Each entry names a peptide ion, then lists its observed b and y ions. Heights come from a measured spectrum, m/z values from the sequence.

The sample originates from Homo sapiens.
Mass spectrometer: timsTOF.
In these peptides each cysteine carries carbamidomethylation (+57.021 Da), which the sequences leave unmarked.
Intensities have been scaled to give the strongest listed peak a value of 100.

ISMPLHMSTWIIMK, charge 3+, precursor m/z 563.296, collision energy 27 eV
391.237	43	y3
573.794	47	y9^2
592.783	32	b10^2
630.336	30	y10^2
678.862	100	y11^2
679.360	40	b6
744.382	46	y12^2
787.898	60	y13^2
791.448	15	y6
878.480	13	y7
1009.521	16	y8
1146.580	10	y9
1184.559	18	b10

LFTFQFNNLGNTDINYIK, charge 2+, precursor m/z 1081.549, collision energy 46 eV
260.197	43	y2
261.160	29	b2
362.207	100	b3
423.260	52	y3
509.276	24	b4
537.303	26	y4
637.334	56	b5
650.387	35	y5
765.414	13	y6
784.403	32	b6
866.462	18	y7
898.446	24	b7
980.505	33	y8
1012.489	23	b8
1037.526	61	y9
1125.573	58	b9
1150.610	14	y10
1182.594	11	b10
1378.696	29	y12
1397.685	15	b12
1512.712	11	b13
1525.765	23	y13
1625.796	9	b14
1653.823	12	y14

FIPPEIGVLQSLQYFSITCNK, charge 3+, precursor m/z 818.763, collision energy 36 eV
261.156	27	y2
261.160	42	b2
361.679	49	y6^2
421.186	45	y3
516.745	87	y8^2
522.234	24	y4
580.774	71	y9^2
584.308	22	b5
635.318	19	y5
697.392	65	b6
722.350	94	y6
744.861	86	y12^2
754.413	37	b7
801.403	31	y13^2
853.482	24	b8
869.419	87	y7
879.448	22	y15^2
966.566	21	b9
1032.482	34	y8
1094.625	53	b10
1097.564	100	y19^2
1160.541	42	y9
1273.625	51	y10
1294.741	40	b12
1488.715	24	y12

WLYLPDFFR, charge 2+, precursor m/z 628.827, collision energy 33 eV
300.171	47	b2
322.187	25	y2
463.234	50	b3
469.256	40	y3
576.318	26	b4
584.283	36	y4
681.336	100	y5
794.420	34	y6
957.483	69	y7
1070.567	21	y8

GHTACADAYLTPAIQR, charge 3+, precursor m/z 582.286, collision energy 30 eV
487.299	33	y4
584.352	44	y5
685.399	100	y6
784.304	63	b8
798.483	35	y7
947.368	51	b9
1060.452	43	b10

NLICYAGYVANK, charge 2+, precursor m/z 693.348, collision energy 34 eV
261.156	100	y2
501.249	69	b4
664.312	56	b5
792.371	61	b7
885.446	55	y8
955.434	56	b8
1125.540	76	b10
1158.561	70	y10

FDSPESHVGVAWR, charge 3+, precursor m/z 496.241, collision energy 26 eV
263.103	20	b2
350.135	24	b3
361.198	25	y2
412.730	16	y7^2
432.235	11	y3
456.246	37	y8^2
520.767	47	y9^2
531.304	22	y4
569.294	100	y10^2
588.325	44	y5
612.810	100	y11^2
670.323	21	y12^2
687.394	47	y6
800.321	16	b7
824.453	28	y7
911.485	13	y8
1040.527	24	y9
1137.580	20	y10

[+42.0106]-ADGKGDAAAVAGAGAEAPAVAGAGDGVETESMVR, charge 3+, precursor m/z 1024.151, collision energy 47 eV
400.183	61	b9^2
449.717	77	b10^2
485.235	34	b11^2
549.265	22	b13^2
577.775	93	b14^2
613.294	72	b15^2
657.284	31	b7
677.815	63	b16^2
713.334	96	b17^2
722.350	42	y6
728.321	56	b8
823.396	49	y17^2
846.913	100	b20^2
851.393	45	y7
898.427	49	b10
969.464	49	b11
1007.483	57	y9
1087.013	38	y24^2
1122.510	35	y10
1154.544	62	b14
1179.531	42	y11
1225.575	53	b29^2
1225.581	22	b15
1307.590	26	y13
1354.623	53	b16
1378.627	51	y14
1425.661	22	b17
1645.785	22	y17

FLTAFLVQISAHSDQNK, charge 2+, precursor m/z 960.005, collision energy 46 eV
261.156	57	y2
362.207	100	b3
433.245	54	b4
504.241	54	y4
580.313	73	b5
591.273	19	y5
693.397	49	b6
728.332	29	y6
792.465	79	b7
799.369	65	y7
886.401	76	y8
920.524	27	b8
999.485	37	y9
1033.608	49	b9
1120.640	64	b10
1127.544	61	y10
1226.612	53	y11
1328.736	37	b12
1339.696	37	y12
1415.768	29	b13
1486.765	20	y13
1530.795	48	b14
1658.850	44	y15

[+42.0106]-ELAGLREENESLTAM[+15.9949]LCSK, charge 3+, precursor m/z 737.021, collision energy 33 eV
356.182	58	b3
413.203	100	b4
526.287	43	b5
527.762	63	b9^2
592.283	44	b10^2
842.387	98	y14^2
898.930	68	y15^2
927.440	74	y16^2

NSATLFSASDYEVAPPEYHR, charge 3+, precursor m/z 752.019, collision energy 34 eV
273.119	20	b3
312.178	34	y2
351.172	67	y5^2
374.167	50	b4
399.698	25	y6^2
435.217	66	y7^2
475.241	48	y3
487.251	53	b5
604.284	28	y4
630.804	28	y10^2
634.320	35	b6
701.337	78	y5
721.352	26	b7
731.833	53	y12^2
767.352	17	y13^2
798.389	100	y6
810.868	47	y14^2
869.426	63	y7
884.402	76	y15^2
940.944	48	y16^2
968.495	25	y8
991.468	27	y17^2
994.448	28	b10
1026.987	36	y18^2
1070.503	40	y19^2
1097.537	29	y9
1157.511	14	b11
1260.601	28	y10
1286.554	16	b12
1375.628	42	y11
1385.622	27	b13
1533.697	14	y13

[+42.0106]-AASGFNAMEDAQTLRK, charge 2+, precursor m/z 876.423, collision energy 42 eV
329.146	49	b4
476.214	48	b5
517.346	20	y4
645.404	46	y5
661.294	100	b7
716.441	52	y6
792.334	31	b8
831.468	31	y7
921.377	32	b9
1036.404	25	b10
1091.551	51	y9
1276.631	27	y11

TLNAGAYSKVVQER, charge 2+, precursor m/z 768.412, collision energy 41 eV
329.182	60	b3
400.219	63	b4
457.241	85	b5
528.278	45	b6
531.289	54	y4
630.357	48	y5
691.341	100	b7
758.452	36	y6
845.484	85	y7
1005.536	71	b10
1008.547	93	y8
1079.584	30	y9
1136.606	40	y10
1207.643	63	y11